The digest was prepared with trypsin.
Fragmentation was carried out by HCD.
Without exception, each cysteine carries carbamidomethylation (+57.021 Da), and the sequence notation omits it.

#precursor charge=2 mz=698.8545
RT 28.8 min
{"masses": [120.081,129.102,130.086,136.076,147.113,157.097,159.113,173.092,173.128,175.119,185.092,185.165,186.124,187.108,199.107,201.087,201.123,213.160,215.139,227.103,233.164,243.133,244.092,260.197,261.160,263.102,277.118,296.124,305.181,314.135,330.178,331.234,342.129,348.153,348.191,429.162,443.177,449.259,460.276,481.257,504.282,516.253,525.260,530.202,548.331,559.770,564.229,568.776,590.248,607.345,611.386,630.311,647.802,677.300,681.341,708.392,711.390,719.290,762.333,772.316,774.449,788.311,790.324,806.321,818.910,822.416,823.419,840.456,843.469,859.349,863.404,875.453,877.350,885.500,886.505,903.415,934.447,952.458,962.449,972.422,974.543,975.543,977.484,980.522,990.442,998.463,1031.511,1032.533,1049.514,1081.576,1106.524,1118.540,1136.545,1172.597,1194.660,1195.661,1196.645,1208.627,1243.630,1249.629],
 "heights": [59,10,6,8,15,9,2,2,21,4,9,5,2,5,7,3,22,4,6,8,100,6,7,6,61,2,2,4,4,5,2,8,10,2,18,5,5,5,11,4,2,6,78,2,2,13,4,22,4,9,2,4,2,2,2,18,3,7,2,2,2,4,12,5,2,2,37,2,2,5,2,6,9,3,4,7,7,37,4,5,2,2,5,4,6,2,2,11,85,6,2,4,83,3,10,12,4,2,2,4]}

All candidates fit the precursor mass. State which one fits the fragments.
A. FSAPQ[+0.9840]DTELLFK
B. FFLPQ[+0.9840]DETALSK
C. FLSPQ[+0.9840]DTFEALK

Best fit: C

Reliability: almost certain, 99%
Annotated peaks: 147.113 is y1; 260.197 is y2; 331.234 is y3; 460.276 is y4; 607.345 is y5; 708.392 is y6; 823.419 is y7; 952.458 is y8; 1049.514 is y9; 525.260 is y9^2+; 1136.545 is y10; 568.776 is y10^2+; 1249.629 is y11; 261.160 is b2; 348.191 is b3; 129.102 is y1-H2O; 130.086 is y1-NH3; 934.447 is y8-H2O; 1031.511 is y9-H2O; 516.253 is y9-H2O^2+; 1118.540 is y10-H2O; 559.770 is y10-H2O^2+; 330.178 is b3-H2O; 233.164 is a2; 157.097 is internal SP-CO; 173.092 is internal EA-CO; 173.128 is internal LS-CO; 185.092 is internal SP; 199.107 is internal PQ[+0.9840]-CO; 201.087 is internal EA; 201.123 is internal LS; 227.103 is internal PQ[+0.9840]; 277.118 is internal FE; 296.124 is internal SPQ[+0.9840]-H2O; 314.135 is internal SPQ[+0.9840]; 342.129 is internal PQ[+0.9840]D; 348.153 is internal FEA; 429.162 is internal SPQ[+0.9840]D; 443.177 is internal PQ[+0.9840]DT; 590.248 is internal PQ[+0.9840]DTF; 719.290 is internal PQ[+0.9840]DTFE; 120.081 is Imm-F